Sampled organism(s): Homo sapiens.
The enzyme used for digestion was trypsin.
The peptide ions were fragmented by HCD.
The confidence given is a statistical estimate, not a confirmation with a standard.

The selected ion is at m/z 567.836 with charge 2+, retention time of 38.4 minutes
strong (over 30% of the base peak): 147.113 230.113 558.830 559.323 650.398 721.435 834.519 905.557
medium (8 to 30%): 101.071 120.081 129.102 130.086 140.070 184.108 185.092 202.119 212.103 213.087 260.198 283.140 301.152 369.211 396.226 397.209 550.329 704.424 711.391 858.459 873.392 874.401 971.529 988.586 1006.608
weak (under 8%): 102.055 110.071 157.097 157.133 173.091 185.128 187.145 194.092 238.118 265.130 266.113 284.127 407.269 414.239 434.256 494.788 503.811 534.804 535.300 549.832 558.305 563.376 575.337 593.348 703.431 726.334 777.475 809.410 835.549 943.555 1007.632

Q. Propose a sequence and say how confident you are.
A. QTALASRFLK, probability 99%

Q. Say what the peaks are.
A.
- a1, 101.071
- F immonium, 120.081
- y1-H2O, 129.102
- y1-NH3, 130.086
- y1, 147.113
- AL-CO internal, 157.133
- TA internal, 173.091
- AL internal, 185.128
- a2, 202.119
- b2-H2O, 212.103
- b2-NH3, 213.087
- b2, 230.113
- y2, 260.198
- b3-H2O, 283.140
- b3-NH3, 284.127
- b3, 301.152
- b4-H2O, 396.226
- b4-NH3, 397.209
- y3, 407.269
- b4, 414.239
- b9²⁺, 494.788
- y9²⁺, 503.811
- parent-H2O²⁺, 558.830
- parent-NH3²⁺, 559.323
- y4, 563.376
- y5, 650.398
- y6-H2O, 703.431
- b7-NH3, 711.391
- y6, 721.435
- y7, 834.519
- b8-NH3, 858.459
- y8, 905.557
- b9-NH3, 971.529
- y9-H2O, 988.586
- y9, 1006.608

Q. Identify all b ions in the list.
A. b2, b3, b4 and b9.